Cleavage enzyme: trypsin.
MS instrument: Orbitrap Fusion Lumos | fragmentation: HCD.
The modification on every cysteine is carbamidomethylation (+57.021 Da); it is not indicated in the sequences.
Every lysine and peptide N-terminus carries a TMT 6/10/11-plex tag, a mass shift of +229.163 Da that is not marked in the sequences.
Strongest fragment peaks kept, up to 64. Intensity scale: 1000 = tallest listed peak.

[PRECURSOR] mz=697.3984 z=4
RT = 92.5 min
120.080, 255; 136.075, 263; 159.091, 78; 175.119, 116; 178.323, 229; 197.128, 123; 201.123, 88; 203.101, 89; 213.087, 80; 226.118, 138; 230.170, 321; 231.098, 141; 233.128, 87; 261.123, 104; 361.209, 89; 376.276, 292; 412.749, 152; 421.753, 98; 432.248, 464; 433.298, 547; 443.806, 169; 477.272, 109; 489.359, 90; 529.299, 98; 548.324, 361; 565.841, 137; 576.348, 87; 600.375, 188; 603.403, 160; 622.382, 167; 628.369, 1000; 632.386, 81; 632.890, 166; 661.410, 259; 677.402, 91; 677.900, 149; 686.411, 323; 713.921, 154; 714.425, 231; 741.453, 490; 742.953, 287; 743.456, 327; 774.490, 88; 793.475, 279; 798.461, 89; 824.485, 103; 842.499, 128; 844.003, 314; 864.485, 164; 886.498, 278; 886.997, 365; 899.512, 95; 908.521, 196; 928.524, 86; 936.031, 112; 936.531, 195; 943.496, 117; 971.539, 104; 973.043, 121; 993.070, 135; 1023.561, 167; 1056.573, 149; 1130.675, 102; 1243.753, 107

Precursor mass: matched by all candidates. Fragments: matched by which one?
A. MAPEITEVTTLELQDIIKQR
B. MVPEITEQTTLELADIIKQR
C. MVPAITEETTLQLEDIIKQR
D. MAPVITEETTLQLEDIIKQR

Option: D; peptide: MAPVITEETTLQLEDIIKQR. Looking at matched b and y ions, we get 9 for A, 3 for B, 18 for C and 20 for D.

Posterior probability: 99%
Ions assigned:
y1: 175.119
internal PV: 197.128
internal TT: 203.101
internal TE-H2O: 213.087
intact tag: 230.170
internal TE: 231.098
b1: 361.209
b2: 432.248
y5++: 443.806
b3: 529.299
y7++: 565.841
a4: 600.375
y8++: 622.382
b4: 628.369
y9-H2O++: 677.402
y9-NH3++: 677.900
y9++: 686.411
b5: 741.453
y10++: 742.953
y10++ M+1: 743.456
y11++: 793.475
b6-H2O: 824.485
b6: 842.499
y12++: 844.003
y13-H2O++: 899.512
y13++: 908.521
b7: 971.539
y14++: 973.043
y15++: 1023.561
y7: 1130.675
y8: 1243.753